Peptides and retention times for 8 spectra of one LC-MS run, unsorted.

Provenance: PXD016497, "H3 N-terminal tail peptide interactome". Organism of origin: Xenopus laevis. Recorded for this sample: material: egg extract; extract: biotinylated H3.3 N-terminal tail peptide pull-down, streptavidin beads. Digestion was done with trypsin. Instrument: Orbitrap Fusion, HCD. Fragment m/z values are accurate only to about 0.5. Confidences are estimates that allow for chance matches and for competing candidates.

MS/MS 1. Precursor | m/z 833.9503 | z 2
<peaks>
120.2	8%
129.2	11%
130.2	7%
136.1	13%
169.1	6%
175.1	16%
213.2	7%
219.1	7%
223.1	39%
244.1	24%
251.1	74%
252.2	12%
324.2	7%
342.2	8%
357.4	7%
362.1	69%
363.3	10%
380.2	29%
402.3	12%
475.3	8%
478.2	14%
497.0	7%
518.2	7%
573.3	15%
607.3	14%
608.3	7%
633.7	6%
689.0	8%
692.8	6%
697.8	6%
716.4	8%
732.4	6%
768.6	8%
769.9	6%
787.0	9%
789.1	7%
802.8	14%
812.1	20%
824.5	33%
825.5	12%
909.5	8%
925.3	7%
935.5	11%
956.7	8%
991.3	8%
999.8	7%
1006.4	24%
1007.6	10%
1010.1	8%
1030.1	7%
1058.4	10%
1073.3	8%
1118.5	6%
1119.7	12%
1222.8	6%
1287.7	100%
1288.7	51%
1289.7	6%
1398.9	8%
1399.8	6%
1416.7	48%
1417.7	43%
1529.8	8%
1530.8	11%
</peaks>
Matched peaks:
  175.1 y1 +R
  402.3 y3 +LN
  935.5 y7
  1119.7 y9 +LA
  1287.7 y11 +PA
  1416.7 y12 +E
  1529.8 y13 +L
  251.1 b2 +HL
  380.2 b3 +E
  732.4 b7
  362.1 b3-H2O
  1118.5 b10-H2O
  223.1 a2
  1006.4 y8 or b9-NH3
  824.5 p-H2O++
  136.1 Imm-Y
  363.3 b3-H2O iso1
  1288.7 y11 iso1
  1417.7 y12 iso1
Candidates, best first:
1) HLEPALAYQLELNR, probability 99%
Recorded at 56.9 min

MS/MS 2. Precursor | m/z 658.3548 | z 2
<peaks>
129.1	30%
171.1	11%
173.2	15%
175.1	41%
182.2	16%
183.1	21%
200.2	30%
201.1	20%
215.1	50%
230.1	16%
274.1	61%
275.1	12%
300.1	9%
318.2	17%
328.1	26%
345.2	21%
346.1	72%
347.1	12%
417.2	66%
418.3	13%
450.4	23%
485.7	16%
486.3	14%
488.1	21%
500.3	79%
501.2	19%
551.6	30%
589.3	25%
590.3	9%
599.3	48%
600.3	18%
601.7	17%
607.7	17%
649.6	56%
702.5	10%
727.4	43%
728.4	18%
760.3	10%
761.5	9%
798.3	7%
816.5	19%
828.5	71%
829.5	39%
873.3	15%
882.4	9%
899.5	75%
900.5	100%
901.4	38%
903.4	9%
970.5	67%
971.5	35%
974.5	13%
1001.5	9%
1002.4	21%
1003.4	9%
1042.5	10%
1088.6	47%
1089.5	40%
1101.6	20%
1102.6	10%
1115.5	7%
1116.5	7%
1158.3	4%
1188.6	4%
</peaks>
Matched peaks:
  175.1 y1 +R
  274.1 y2 +V
  500.3 y4 +PE
  599.3 y5 +V
  727.4 y6 +K
  828.5 y7 +T
  899.5 y8 +A
  450.4 y8++
  970.5 y9 +A
  1101.6 y10 +M
  551.6 y10++
  215.1 b2 +(ac)-AT
  346.1 b3 +M
  417.2 b4 +A
  488.1 b5 +A
  589.3 b6 +T
  816.5 b8 +KV
  1042.5 b10 +PE
  328.1 b3-H2O
  798.3 b8-H2O
  318.2 a3
  649.6 p-H2O++
  418.3 b4 iso1
  501.2 y4 iso1
  590.3 b6 iso1
  600.3 y5 iso1
  728.4 y6 iso1
  829.5 y7 iso1
  971.5 y9 iso1
  1102.6 y10 iso1
Candidates, best first:
1) (ac)-ATMAATKVPEVR, probability 99%
Recorded at 40.5 min

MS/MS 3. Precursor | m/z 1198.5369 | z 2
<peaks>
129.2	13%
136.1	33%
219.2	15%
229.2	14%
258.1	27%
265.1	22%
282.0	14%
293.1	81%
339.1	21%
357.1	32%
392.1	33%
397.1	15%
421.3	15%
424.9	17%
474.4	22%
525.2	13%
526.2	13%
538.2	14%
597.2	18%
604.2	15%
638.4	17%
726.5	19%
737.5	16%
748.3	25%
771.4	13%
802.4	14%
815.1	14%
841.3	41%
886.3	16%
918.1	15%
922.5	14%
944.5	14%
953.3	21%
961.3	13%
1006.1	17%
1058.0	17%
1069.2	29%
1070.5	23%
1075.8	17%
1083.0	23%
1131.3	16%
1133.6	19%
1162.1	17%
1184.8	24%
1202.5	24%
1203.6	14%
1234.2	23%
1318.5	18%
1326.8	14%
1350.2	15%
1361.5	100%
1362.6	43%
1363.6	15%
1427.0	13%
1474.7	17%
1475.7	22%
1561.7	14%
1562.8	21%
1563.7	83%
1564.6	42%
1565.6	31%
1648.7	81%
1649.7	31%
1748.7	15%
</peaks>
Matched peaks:
  397.1 y3 +YSK
  526.2 y4 +E
  597.2 y5 +A
  841.3 y7 +DE
  1361.5 y11
  1474.7 y12 +I
  1561.7 y13 +S
  1648.7 y14 +S
  293.1 b2 +YE
  392.1 b3 +V
  748.3 b6 +EQV
  129.2 y1-H2O
  265.1 a2
  1362.6 y11 iso1
  1649.7 y14 iso1
Candidates, best first:
1) YEVEQVSSIYEEVDEAEYSK, probability 99%
Recorded at 76.9 min

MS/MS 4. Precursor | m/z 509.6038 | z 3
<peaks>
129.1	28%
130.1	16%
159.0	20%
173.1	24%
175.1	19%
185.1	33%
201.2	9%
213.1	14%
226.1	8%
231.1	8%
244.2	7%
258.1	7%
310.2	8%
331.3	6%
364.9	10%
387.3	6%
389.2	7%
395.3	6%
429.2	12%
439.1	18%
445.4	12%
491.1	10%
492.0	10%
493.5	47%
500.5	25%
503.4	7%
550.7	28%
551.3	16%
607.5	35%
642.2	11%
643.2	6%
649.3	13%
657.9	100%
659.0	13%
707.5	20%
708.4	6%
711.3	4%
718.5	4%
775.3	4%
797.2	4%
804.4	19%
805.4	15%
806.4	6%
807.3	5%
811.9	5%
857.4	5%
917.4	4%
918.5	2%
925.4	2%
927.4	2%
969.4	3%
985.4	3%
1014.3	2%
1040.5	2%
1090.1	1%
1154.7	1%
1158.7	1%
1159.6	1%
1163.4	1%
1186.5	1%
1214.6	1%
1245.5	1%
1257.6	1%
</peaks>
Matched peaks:
  175.1 y1 +R
  331.3 y2 +R
  364.9 y5++ +AYY
  857.4 y6 +E
  429.2 y6++
  985.4 y7 +K
  493.5 y7++
  550.7 y8++ +D
  607.5 y9++ +L
  657.9 y10++ +T
  439.1 y10+++
  707.5 y11++ +V
  213.1 b2 +(ac)-AV
  711.3 y5-NH3
  185.1 a2
  649.3 y10-NH3++ or y10-H2O++
Candidates, best first:
1) (ac)-AVTLDKEAYYRR, probability 99%
Recorded at 32.0 min

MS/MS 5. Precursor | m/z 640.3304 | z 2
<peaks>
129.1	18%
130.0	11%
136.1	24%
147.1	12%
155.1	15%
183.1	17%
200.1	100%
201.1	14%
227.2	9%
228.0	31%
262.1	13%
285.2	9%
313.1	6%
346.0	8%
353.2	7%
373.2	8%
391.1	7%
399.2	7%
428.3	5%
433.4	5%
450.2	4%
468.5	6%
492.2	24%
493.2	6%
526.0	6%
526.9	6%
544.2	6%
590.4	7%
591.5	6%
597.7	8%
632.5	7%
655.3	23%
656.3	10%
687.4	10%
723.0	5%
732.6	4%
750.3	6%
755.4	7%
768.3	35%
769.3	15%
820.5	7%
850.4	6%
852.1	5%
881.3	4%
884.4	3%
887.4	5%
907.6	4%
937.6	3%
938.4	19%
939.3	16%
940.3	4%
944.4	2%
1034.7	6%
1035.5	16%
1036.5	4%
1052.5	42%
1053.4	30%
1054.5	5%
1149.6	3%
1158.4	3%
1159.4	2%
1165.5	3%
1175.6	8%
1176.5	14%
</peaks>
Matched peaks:
  147.1 y1 +K
  262.1 y2 +D
  391.1 y3 +E
  492.2 y4 +T
  655.3 y5 +Y
  768.3 y6 +L
  881.3 y7 +I
  938.4 y8 +G
  1052.5 y9 +N
  1165.5 y10 +L
  228.0 b2 +NL
  399.2 b4 +NG
  129.1 y1-H2O
  373.2 y3-H2O
  750.3 y6-H2O
  1035.5 y9-NH3
  200.1 a2
  136.1 Imm-Y
  493.2 y4 iso1
  656.3 y5 iso1
  769.3 y6 iso1
  1036.5 y9-NH3 iso1
  1053.4 y9 iso1
Candidates, best first:
1) NLNGILYTEDK, probability 99%
Recorded at 43.7 min

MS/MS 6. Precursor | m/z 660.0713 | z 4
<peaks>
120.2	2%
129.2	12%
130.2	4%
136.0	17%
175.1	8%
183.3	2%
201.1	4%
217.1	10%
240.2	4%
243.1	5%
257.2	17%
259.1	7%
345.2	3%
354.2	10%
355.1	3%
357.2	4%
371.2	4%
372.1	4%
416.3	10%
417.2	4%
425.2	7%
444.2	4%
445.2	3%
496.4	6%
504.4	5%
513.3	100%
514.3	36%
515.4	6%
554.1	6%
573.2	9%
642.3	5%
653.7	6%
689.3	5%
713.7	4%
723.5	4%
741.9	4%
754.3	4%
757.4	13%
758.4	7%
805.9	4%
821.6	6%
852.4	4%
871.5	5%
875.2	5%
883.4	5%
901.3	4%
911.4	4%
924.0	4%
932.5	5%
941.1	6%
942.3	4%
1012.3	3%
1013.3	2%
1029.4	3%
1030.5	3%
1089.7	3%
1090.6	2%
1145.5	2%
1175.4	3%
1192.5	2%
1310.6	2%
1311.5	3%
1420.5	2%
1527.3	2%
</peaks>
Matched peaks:
  175.1 y1 +R
  345.2 y3 +AV
  416.3 y4 +A
  513.3 y5 +P
  757.4 y7 +PF
  871.5 y8 +N
  723.5 y13++
  243.1 b2 +QN
  371.2 b3 +Q
  642.3 b6 +AEA
  1029.4 b9 +EEE
  1192.5 b10 +Y
  1420.5 b12 +VE
  941.1 b16++
  496.4 y5-NH3
  354.2 b3-NH3
  425.2 b4-NH3
  554.1 b5-NH3
  754.3 b7-NH3
  883.4 b8-NH3
  1012.3 b9-NH3
  1175.4 b10-NH3
  257.2 y2-NH3 or y5++
  120.2 Imm-F
  136.0 Imm-Y
  355.1 b3-NH3 iso1
  417.2 y4 iso1
  514.3 y5 iso1
  758.4 y7 iso1
  1013.3 b9-NH3 iso1
Candidates, best first:
1) QNQAEAEEEYVEKFANPFPAAVR, probability 99%
Recorded at 76.1 min

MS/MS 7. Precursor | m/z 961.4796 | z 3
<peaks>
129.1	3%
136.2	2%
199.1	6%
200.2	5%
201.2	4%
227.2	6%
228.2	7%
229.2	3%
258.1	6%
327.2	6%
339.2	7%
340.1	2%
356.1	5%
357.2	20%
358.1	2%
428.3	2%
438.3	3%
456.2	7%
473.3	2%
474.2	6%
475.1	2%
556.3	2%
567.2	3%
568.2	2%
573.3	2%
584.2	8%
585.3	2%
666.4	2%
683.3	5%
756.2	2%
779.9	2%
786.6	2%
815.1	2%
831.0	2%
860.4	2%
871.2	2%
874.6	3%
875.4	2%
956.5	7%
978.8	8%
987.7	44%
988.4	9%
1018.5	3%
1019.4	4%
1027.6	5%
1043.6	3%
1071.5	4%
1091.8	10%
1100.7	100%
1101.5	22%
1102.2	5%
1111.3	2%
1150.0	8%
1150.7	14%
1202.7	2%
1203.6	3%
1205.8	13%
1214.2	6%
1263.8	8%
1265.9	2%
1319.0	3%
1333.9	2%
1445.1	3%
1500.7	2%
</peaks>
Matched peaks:
  474.2 y4
  573.3 y5 +V
  956.5 y8 +NRL
  1071.5 y9 +D
  1202.7 y10 +M
  874.6 y15++
  987.7 y17++ +PE
  1100.7 y19++ +PE
  1150.0 y20++ +V
  1214.2 y21++ +Q
  1263.8 y22++ +V
  357.2 b3 +VEQ
  584.2 b5 +VQ
  683.3 b6 +V
  129.1 y1-H2O
  258.1 y2-NH3
  1091.8 y19-H2O++
  339.2 b3-H2O
  567.2 b5-NH3
  358.1 b3 iso1
  475.1 y4 iso1
  585.3 b5 iso1
Candidates, best first:
1) VEQVQVPEPESSELEMDNRLVAQQK, probability 99%
Recorded at 59.6 min

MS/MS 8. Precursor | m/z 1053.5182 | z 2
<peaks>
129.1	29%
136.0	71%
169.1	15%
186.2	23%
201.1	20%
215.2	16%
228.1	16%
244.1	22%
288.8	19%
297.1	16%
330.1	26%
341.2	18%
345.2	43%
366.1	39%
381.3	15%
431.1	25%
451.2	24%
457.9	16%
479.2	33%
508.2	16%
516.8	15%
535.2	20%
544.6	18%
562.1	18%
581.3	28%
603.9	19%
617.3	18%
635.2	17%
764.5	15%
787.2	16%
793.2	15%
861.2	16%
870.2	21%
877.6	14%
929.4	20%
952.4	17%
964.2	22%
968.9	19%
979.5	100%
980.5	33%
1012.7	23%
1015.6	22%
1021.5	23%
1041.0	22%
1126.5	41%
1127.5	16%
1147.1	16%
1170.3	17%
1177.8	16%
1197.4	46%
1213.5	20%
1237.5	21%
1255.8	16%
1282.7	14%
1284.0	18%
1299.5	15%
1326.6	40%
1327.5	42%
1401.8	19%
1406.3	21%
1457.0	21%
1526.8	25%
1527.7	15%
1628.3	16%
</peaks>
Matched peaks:
  345.2 y3 +PTK
  508.2 y4 +Y
  979.5 y9
  1126.5 y10 +F
  1197.4 y11 +A
  1326.6 y12 +E
  1526.8 y14 +SL
  366.1 b3 +YSD
  479.2 b4 +L
  129.1 y1-H2O
  451.2 a4
  952.4 a9
  1527.7 y14 iso1
Candidates, best first:
1) YSDLTSLEAFPSSSIYPTK, probability 99%
Recorded at 83.9 min